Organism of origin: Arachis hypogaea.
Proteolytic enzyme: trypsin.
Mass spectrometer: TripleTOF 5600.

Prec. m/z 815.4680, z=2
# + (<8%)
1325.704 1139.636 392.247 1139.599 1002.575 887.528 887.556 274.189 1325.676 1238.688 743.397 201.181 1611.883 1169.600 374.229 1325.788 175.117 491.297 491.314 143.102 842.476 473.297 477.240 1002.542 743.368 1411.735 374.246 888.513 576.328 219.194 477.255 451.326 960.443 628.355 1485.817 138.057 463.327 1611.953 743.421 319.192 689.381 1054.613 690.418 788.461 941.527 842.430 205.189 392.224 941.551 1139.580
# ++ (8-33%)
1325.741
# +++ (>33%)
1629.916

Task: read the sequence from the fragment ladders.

The precursor sits at m/z 815.4680 with charge 2+, so the neutral mass is 1628.921 Da.

Stepping through the y ions from the C-terminus, beginning from water plus a proton (19.018):
y1 175.117: +156.099 = R
y ion 477.240: +302.123 = a gap, not read here
y ion 689.381: +212.141 = tentatively L/I + V, order unknown
y ion 788.461: +99.080 = V
y ion 887.528: +99.067 = V
y ion 1002.542: +115.014 = D
y ion 1139.599: +137.057 = H
Last y -> MH+ (whole peptide): 490.33 = a gap, not read here

b series, read from the N-terminus, starting from a proton (1.007):
b1 392.247: +391.240 = S with the terminal +304.21
b2 491.314: +99.067 = V
b4 743.397: +252.083 = tentatively D + H, order unknown
b5 842.476: +99.079 = V
b6 941.527: +99.051 = V
b7 1054.613: +113.086 = L/I

b 1054.613 plus y 477.240 differs from the neutral mass plus two protons by 99.08 = V

Reading, N- to C-terminus: [iTRAQ8plex]-SVHDVVLV[302.123 Da]R (unresolved stretches are given as masses). I and L are not distinguished.

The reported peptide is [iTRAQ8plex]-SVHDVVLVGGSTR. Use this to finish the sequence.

GGST accounts for the 302.123 gap (calc. 302.123).
The peptide's calculated mass is 1628.915 Da.

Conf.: 99%
Labelled peaks: 175.117 is y1+; 477.240 is y5+; 689.381 is y7+; 788.461 is y8+; 887.528 is y9+; 1002.542 is y10+; 1139.599 is y11+; 1238.688 is y12+; 392.247 is b1+; 491.314 is b2+; 743.397 is b4+; 842.476 is b5+; 941.527 is b6+; 1054.613 is b7+; 473.297 is b2-H2O+; 463.327 is a2+; 1629.916 is parent+